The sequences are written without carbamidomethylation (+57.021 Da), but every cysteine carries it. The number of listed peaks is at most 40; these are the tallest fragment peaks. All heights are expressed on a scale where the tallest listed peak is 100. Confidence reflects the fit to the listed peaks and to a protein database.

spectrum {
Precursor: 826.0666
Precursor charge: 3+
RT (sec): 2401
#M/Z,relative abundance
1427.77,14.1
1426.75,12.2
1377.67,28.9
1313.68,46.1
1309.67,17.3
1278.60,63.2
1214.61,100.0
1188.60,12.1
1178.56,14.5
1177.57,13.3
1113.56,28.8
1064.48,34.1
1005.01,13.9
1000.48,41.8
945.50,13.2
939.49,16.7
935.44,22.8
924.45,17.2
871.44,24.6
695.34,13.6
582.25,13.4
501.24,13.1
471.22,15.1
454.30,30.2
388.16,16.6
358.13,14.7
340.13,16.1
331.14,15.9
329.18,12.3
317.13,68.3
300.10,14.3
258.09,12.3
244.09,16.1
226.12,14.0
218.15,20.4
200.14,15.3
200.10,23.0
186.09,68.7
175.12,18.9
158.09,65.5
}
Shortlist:
1) NAMAQIENNLVTIENQKENM(ox)R, probability 99%
Mass error: -2.7 ppm
Bonds covered: 10 of 20
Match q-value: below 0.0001
Neutral mass: 2475.178 Da
Order not shown by the fragments: N1-A2, Q5-I6, E7-L10, N15-M20
Marked peaks:
* 175.12 = y1 +R
* 935.44 = y7
* 1064.48 = y8 +E
* 1177.57 = y9 +I
* 1278.60 = y10 +T
* 1377.67 = y11 +V
* 924.45 = y15++
* 186.09 = b2 +NA
* 317.13 = b3 +M
* 388.16 = b4 +A
* 501.24 = y4-CH4SO
* 871.44 = y7-CH4SO
* 1000.48 = y8-CH4SO
* 1113.56 = y9-CH4SO
* 1214.61 = y10-CH4SO
* 1313.68 = y11-CH4SO
* 1426.75 = y12-CH4SO
* 300.10 = b3-NH3
* 158.09 = a2
* 200.10 = int. AQ
* 244.09 = int. EN
* 331.14 = int. MAQ
* 340.13 = int. ENN-H2O
* 358.13 = int. ENN
* 471.22 = int. IENN
* 1427.77 = y12-CH4SO isotope

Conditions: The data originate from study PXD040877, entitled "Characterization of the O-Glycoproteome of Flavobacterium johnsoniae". The specimen is from Flavobacterium johnsoniae UW101. Recorded for this sample: strain: UW101; extract: SDS-PAGE gel bands, trypsin digest. Digestion protease: trypsin. Data acquired on Orbitrap Fusion Lumos.